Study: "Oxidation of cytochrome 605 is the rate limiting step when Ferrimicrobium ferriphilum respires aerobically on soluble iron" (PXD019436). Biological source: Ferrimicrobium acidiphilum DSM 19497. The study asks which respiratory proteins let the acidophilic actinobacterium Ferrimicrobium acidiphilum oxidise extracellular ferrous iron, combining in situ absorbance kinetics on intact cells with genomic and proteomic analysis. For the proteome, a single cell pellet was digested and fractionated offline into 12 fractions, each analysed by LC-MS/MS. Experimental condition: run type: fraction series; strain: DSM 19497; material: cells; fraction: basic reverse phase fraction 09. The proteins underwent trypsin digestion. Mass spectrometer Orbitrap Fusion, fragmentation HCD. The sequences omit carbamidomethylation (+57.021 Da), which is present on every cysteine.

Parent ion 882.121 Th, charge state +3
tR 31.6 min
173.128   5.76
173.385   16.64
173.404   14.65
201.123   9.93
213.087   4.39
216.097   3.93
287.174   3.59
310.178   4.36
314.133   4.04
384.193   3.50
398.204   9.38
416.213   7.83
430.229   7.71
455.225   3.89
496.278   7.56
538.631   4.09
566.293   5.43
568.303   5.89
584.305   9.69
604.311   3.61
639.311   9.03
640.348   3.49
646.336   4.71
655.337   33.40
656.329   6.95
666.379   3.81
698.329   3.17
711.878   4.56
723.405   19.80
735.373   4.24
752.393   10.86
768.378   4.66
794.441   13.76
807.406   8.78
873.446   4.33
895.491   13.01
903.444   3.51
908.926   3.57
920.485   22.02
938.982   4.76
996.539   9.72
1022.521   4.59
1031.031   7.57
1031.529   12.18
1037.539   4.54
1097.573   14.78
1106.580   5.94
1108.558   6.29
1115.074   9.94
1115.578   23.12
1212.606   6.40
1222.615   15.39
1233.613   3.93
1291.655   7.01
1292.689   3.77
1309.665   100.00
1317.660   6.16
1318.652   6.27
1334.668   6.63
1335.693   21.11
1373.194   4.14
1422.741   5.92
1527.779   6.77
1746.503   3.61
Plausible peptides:
  SLSQPAPSPTAANLPDTTTAGAVSVYK [secure, 99%]
Modified residues: none | Calculated mass: 2643.3392 Da | Explained intensity: 66% | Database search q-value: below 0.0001 | Protein: Periplasmic oligopeptide-binding protein (oppA, A0A0D8FXN5) | Position in protein: 216-242 | Species: Ferrimicrobium acidiphilum | Specificity: one end was not made by the enzyme | Order not shown by the fragments: S1-L2, S3-Q4, P5-A6, P7-S8, P9-A12, D16-T17, A22-V23, S24-V25, Y26-K27
Annotated peaks: [(1309.665, "y(13)"), (655.337, "y(13)^2"), (1115.578, "y(23)^2 iso1"), (1335.693, "b(14)"), (723.405, "y(7)"), (1222.615, "b(13)"), (794.441, "y(8)"), (895.491, "y(9)"), (1031.529, "y(21)^2 iso1"), (1115.074, "y(23)^2"), (201.123, "b(2)"), (996.539, "y(10)"), (584.305, "b(6)"), (398.204, "b(4)-H2O"), (416.213, "b(4)"), (1031.031, "y(21)^2"), (496.278, "y(4)"), (1291.655, "y(13)-H2O"), (1212.606, "y(12)"), (1108.558, "b(12)"), (1422.741, "y(14)"), (173.128, "a(2)"), (566.293, "b(6)-H2O"), (938.982, "y(19)^2"), (646.336, "y(13)-H2O^2"), (1022.521, "y(21)-NH3^2"), (711.878, "y(14)^2"), (213.087, "internal PD"), (310.178, "y(2)"), (314.133, "internal PDT"), (216.097, "internal SQ"), (455.225, "internal PTAAN"), (666.379, "y(6)")]